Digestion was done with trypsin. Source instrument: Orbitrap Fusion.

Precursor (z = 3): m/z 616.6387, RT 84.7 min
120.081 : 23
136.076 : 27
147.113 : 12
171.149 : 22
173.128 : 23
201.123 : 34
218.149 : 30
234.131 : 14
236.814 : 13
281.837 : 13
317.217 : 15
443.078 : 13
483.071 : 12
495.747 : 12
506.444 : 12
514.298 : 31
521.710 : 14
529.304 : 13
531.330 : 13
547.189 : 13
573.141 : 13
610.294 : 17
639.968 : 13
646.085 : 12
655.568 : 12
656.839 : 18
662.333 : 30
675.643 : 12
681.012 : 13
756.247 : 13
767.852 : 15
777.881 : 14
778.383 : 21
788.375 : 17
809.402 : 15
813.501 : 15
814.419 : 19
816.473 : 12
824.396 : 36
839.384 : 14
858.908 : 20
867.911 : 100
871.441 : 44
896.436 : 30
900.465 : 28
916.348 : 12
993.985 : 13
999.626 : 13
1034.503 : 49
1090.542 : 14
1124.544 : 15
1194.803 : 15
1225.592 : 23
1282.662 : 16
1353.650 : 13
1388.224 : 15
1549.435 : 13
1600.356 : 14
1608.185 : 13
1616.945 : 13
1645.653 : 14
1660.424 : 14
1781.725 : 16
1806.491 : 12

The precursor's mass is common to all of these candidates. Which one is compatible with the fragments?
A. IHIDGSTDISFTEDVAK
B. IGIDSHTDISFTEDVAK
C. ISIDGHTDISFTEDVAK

C. Matched ions (b and y): 10 for A, 10 for B and 13 for C.

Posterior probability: 0.99
Assigned peaks:
867.91 y(16)++
824.40 y(15)++
201.12 b(2)
218.15 y(2)
896.44 y(8)
662.33 y(6)
173.13 a(2)
1225.59 y(11)
120.08 imm(F)
858.91 y(16)-H2O++
317.22 y(3)
767.85 y(14)++
1124.54 y(10)
809.40 y(7)
839.38 b(8)
147.11 y(1)